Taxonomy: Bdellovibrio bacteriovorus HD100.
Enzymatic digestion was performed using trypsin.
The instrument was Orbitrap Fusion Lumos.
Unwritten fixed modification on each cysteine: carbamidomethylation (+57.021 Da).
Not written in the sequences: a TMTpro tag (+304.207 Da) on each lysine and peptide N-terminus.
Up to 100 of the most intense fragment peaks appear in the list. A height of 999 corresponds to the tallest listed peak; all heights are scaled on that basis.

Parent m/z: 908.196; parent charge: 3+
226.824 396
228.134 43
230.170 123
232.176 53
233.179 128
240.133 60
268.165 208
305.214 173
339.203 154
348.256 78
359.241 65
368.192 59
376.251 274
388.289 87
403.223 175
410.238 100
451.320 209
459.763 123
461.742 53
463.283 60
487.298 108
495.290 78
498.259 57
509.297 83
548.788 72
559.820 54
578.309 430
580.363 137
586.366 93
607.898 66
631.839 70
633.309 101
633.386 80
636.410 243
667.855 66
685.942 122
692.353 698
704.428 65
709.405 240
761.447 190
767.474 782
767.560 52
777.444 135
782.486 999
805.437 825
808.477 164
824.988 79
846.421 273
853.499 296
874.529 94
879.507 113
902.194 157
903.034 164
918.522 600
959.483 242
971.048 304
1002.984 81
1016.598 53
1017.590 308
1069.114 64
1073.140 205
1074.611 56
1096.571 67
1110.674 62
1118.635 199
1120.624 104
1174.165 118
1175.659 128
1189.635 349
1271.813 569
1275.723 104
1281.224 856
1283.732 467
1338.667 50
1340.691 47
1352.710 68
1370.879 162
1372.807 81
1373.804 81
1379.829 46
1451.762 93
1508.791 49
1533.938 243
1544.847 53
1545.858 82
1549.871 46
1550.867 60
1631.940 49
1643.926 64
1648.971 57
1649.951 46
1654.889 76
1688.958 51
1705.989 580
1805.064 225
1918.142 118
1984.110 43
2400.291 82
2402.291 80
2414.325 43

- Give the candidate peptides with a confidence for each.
  ASDNILVGDYVGKPVVQALR
Probability correct: 0.99
Runners-up: none

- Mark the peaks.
  y3 at 359.241, y4 at 487.298, y5 at 586.366, y7 at 782.486, y8++ at 607.898, y9 at 1271.813, y9++ at 636.410, y10 at 1370.879, y10++ at 685.942, y11 at 1533.938, y11++ at 767.474, y12 at 1648.971, y12++ at 824.988, y13 at 1705.989, y13++ at 853.499, y14 at 1805.064, y14++ at 903.034, y15 at 1918.142, y17++ at 1073.140, y19++ at 1174.165, b1 at 376.251, b2 at 463.283, b3 at 578.309, b4 at 692.353, b5 at 805.437, b6 at 918.522, b7 at 1017.590, b8 at 1074.611, b9 at 1189.635, b10 at 1352.710, b11 at 1451.762, b12 at 1508.791, b13++ at 971.048, b15++ at 1069.114, b16++ at 1118.635, y12-NH3 at 1631.940, y13-NH3 at 1688.958, a1 at 348.256, a5 at 777.444, parent-H2O+++ at 902.194, internal NI at 228.134, internal PVVQA at 495.290, intact tag at 305.214